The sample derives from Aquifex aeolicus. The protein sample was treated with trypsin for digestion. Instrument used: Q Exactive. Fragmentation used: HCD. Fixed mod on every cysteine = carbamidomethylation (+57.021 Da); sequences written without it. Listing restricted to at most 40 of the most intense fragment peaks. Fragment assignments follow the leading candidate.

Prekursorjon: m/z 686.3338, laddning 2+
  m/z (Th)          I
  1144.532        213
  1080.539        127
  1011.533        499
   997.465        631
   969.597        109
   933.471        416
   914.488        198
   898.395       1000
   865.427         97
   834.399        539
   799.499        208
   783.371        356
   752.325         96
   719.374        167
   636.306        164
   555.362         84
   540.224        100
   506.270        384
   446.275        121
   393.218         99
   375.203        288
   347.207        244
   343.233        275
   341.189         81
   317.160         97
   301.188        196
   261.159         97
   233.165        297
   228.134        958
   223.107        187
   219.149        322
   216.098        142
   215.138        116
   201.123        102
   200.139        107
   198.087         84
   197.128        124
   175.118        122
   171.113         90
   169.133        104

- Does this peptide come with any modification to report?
  Yes. To report: oxidation on M10.

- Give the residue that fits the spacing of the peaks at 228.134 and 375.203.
  The distance between the peaks is 147.069, which fits the residue mass of phenylalanine (F), 147.068.

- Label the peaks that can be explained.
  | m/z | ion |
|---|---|
| 393.22 | y3+ |
| 636.31 | y5+ |
| 783.37 | y6+ |
| 898.40 | y7+ |
| 997.47 | y8+ |
| 1144.53 | y9+ |
| 228.13 | b3+ |
| 375.20 | b4+ |
| 719.37 | y6-CH4SO+ |
| 834.40 | y7-CH4SO+ |
| 933.47 | y8-CH4SO+ |
| 1080.54 | y9-CH4SO+ |
| 200.14 | a3+ |
| 347.21 | a4+ |

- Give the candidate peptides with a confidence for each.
  GGLFVDFNEM(+15.99)VK (99%)